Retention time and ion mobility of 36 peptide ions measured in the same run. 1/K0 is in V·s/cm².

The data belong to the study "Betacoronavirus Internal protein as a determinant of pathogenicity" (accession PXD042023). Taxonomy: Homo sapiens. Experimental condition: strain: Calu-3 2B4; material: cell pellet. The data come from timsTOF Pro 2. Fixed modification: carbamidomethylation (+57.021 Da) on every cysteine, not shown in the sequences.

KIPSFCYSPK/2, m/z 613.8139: 24.9 min, 1/K0 0.957
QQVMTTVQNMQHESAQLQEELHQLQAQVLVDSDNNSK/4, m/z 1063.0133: 50.1 min, 1/K0 1.221
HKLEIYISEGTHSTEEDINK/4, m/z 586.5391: 25.4 min, 1/K0 0.894
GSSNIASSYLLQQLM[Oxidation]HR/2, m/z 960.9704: 37.4 min, 1/K0 1.160
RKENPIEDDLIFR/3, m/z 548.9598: 32.8 min, 1/K0 0.835
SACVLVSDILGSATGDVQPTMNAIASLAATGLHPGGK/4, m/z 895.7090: 56.9 min, 1/K0 1.141
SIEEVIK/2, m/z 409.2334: 22.4 min, 1/K0 0.803
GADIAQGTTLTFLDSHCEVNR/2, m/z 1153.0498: 38.5 min, 1/K0 1.344
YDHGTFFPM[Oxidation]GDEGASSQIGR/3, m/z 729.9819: 31.7 min, 1/K0 0.912
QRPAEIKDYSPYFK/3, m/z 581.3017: 25.8 min, 1/K0 0.880
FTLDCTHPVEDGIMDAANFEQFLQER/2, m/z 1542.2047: 52.1 min, 1/K0 1.455
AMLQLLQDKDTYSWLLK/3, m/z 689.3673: 49.3 min, 1/K0 0.957
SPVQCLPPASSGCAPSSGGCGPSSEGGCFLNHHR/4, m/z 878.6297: 29.4 min, 1/K0 1.056
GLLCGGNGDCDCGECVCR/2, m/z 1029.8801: 25.8 min, 1/K0 1.134
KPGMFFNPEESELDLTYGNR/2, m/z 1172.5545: 42.3 min, 1/K0 1.269
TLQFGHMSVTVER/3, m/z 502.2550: 32.4 min, 1/K0 0.810
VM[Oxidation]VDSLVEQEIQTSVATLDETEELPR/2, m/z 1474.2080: 54.9 min, 1/K0 1.424
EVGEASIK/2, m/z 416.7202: 17.7 min, 1/K0 0.768
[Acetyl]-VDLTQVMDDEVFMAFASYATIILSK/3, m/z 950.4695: 58.6 min, 1/K0 1.181
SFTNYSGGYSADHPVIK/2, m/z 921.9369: 27.6 min, 1/K0 1.176
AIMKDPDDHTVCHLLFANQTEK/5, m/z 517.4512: 33.4 min, 1/K0 0.866
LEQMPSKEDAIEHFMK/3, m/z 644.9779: 32.0 min, 1/K0 0.939
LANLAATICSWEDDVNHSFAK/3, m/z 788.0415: 49.8 min, 1/K0 0.979
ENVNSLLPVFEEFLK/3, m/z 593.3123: 56.1 min, 1/K0 0.883
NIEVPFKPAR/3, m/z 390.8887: 27.0 min, 1/K0 0.781
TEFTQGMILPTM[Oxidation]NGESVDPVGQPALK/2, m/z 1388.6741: 44.5 min, 1/K0 1.395
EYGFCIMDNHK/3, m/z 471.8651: 29.8 min, 1/K0 0.784
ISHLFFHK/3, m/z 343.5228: 17.5 min, 1/K0 0.707
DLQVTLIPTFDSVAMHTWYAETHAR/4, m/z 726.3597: 52.3 min, 1/K0 0.988
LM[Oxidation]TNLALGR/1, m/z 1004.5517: 48.0 min, 1/K0 1.305
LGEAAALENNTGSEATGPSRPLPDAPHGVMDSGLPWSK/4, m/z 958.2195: 40.8 min, 1/K0 1.113
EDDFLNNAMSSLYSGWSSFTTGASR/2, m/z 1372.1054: 56.2 min, 1/K0 1.360
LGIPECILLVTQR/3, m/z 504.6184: 47.8 min, 1/K0 0.796
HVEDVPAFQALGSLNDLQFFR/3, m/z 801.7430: 52.6 min, 1/K0 1.099
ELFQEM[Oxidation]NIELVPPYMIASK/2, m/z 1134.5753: 50.5 min, 1/K0 1.305
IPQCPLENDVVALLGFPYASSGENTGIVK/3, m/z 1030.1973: 56.0 min, 1/K0 1.225